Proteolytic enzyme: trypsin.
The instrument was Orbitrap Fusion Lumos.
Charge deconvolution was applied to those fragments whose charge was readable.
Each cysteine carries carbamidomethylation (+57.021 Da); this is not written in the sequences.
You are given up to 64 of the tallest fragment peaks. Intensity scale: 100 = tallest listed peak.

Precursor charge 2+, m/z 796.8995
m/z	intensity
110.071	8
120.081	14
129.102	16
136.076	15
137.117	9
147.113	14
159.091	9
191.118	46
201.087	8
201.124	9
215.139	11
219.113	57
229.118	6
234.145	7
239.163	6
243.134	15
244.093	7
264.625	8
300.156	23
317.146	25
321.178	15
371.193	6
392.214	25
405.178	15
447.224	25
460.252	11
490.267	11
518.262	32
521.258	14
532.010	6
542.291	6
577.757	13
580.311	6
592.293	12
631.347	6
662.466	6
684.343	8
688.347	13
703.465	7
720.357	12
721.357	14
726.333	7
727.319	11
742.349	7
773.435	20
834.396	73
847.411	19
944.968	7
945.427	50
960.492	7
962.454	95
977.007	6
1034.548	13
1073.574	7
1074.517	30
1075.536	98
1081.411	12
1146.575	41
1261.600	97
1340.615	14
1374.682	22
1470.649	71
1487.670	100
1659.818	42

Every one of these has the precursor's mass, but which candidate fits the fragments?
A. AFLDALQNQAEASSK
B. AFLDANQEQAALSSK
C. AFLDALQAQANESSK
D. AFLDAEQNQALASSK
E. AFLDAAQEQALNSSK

A fits best. For the b and y ions, the match counts are 17 for A, 10 for B, 13 for C, 11 for D and 10 for E.

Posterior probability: 0.99
Fragment annotation: 120.081 imm. F, 129.102 y1-18, 147.113 y1, 191.118 a2, 201.087 internal AE, 201.124 internal LD-28, 219.113 b2, 229.118 internal LD, 234.145 y2, 300.156 internal LDA, 321.178 y3, 392.214 y4, 447.224 b4, 490.267 a5, 518.262 b5, 521.258 y5, 592.293 y6, 631.347 b6, 720.357 y7, 834.396 y8, 945.427 y9-17, 962.454 y9, 1075.536 y10, 1146.575 y11, 1261.600 y12, 1374.682 y13